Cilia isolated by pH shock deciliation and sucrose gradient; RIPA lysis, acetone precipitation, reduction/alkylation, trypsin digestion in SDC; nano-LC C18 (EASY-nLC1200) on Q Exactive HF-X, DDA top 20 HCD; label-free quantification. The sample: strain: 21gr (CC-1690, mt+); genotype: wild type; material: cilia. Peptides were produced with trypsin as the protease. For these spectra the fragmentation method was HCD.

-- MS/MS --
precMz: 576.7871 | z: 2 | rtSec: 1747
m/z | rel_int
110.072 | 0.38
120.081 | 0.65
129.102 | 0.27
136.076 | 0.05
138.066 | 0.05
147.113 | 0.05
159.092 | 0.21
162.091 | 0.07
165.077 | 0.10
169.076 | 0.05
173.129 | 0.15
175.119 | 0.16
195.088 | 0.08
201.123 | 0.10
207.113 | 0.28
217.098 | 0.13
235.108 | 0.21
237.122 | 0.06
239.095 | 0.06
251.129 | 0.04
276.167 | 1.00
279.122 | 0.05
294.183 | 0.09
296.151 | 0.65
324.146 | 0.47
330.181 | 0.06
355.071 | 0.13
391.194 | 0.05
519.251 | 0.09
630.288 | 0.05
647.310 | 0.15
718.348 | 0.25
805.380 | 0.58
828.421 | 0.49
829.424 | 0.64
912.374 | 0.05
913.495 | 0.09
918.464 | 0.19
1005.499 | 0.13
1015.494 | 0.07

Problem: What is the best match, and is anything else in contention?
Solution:
- FSLSAQQDTR - high

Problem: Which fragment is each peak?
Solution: 120.081 immonium F | 173.129 internal SL-CO | 175.119 y1 | 201.123 internal SL | 207.113 a2 | 217.098 b2-H2O | 235.108 b2 | 276.167 y2 | 330.181 b3-H2O | 391.194 y3 | 519.251 y4 | 630.288 y5-NH3 | 647.310 y5 | 718.348 y6 | 805.380 y7 | 918.464 y8 | 1005.499 y9

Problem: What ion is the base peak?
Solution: m/z 276.167 is identified as y2, representing the last 2 residues (TR), charge 1+.

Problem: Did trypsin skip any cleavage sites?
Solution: No missed cleavages.

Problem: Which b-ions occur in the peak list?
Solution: b2.

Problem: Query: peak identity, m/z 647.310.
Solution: m/z 647.310 is y5: the last 5 residues (QQDTR), charge 1+.